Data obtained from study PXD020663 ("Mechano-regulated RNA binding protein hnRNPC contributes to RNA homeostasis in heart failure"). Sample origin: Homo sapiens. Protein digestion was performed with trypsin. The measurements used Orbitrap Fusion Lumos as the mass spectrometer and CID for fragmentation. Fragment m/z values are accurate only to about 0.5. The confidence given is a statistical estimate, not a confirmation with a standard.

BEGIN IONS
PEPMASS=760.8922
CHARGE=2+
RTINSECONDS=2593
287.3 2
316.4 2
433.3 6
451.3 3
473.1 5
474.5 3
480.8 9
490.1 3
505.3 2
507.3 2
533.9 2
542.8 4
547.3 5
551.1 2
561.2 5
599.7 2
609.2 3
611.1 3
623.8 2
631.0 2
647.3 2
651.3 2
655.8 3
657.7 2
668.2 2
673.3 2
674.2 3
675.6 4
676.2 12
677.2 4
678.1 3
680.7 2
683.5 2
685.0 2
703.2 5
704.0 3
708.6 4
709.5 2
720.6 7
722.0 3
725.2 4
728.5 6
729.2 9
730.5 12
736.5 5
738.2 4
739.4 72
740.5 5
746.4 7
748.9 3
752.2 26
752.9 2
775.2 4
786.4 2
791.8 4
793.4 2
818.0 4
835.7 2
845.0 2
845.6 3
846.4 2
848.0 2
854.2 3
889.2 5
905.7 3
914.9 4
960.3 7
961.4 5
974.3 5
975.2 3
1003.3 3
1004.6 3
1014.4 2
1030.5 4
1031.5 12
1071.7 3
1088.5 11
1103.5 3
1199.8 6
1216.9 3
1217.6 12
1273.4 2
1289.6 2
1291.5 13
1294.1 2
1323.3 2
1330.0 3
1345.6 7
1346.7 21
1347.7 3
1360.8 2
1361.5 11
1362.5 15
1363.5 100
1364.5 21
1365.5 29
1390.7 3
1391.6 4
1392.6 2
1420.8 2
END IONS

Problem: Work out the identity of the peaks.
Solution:
433.3 b1+
473.1 y3-NH3+
490.1 y3+
547.3 b2+
561.2 y4+
676.2 b3+
677.2 b3+ isotope
746.4 y6+
752.2 prec-H2O++
974.3 y8+
975.2 y8+ isotope
1014.4 b7-NH3+
1031.5 b7+
1088.5 y9+
1217.6 b8+
1346.7 b9+
1347.7 b9+ isotope

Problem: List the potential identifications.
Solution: (+304.21)-QNEVNAAWER, 99%

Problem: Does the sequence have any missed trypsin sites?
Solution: No missed sites.

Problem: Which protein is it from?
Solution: Spectrin alpha chain, erythrocytic 1 (SPTA1, P02549), residues 239 to 248.

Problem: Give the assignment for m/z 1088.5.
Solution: m/z 1088.5: y9+, the last 9 residues (NEVNAAWER), charge 1+.

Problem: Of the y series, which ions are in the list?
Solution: y3, y4, y6, y8 and y9.